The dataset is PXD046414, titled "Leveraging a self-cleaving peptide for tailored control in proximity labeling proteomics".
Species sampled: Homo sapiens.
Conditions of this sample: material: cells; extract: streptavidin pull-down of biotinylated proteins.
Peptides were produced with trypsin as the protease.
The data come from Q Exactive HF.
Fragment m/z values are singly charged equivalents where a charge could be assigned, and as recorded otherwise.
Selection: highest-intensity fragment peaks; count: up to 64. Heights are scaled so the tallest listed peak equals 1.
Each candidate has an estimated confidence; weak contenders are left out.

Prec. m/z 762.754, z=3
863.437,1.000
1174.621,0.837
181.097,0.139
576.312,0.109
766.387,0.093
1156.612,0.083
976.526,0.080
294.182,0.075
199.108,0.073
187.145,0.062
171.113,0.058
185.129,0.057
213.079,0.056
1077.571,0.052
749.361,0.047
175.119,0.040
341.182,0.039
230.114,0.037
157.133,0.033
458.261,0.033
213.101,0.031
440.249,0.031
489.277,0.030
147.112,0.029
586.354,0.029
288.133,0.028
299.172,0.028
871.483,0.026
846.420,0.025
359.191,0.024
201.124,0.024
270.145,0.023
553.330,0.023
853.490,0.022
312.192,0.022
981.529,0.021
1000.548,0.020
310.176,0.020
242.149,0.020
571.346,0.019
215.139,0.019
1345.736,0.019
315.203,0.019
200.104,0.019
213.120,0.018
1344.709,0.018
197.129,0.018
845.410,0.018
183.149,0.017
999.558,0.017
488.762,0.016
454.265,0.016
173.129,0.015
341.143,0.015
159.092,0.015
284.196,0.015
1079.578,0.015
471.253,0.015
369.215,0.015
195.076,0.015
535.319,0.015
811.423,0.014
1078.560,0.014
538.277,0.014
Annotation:
157.133: a2
159.092: immonium W
171.113: internal-VA
173.129: internal-SI-28
175.119: y1
181.097: internal-PT-18
185.129: b2
187.145: internal-TL-28
197.129: internal-TL-18
199.108: internal-PT
200.104: internal-AQ
201.124: internal-SI
215.139: internal-TL
230.114: internal-QT
242.149: internal-AGI
284.196: internal-IVA
288.133: internal-PW(+3.99)
294.182: internal-IPT-18
299.172: internal-VAQ
312.192: internal-IPT
341.182: b4-18
359.191: b4
369.215: internal-GIPT
454.265: b5-18
488.762: y9^2
489.277: y5
553.330: b6-18
571.346: b6
576.312: y6
749.361: y7-17
766.387: y7
846.420: y8-17
853.490: b9-18
863.437: y8
871.483: b9
976.526: y9
981.529: b11-18
999.558: b11
1077.571: y10
1078.560: y22-17^2
1156.612: y11-18
1174.621: y11
1344.709: y13
Ranking: {"IASSIVAQTAGIPTLPW(+3.99)SGSGLR": "90%"}
Modified residues: oxidation to kynurenine on W17; Chemical formula: C101H168N28O32; Cleavages seen: 14 of 22; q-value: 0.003; Organism: Homo sapiens; Residues whose order the peaks leave open: I1-A2, I5-V6, A7-T9, G19-L22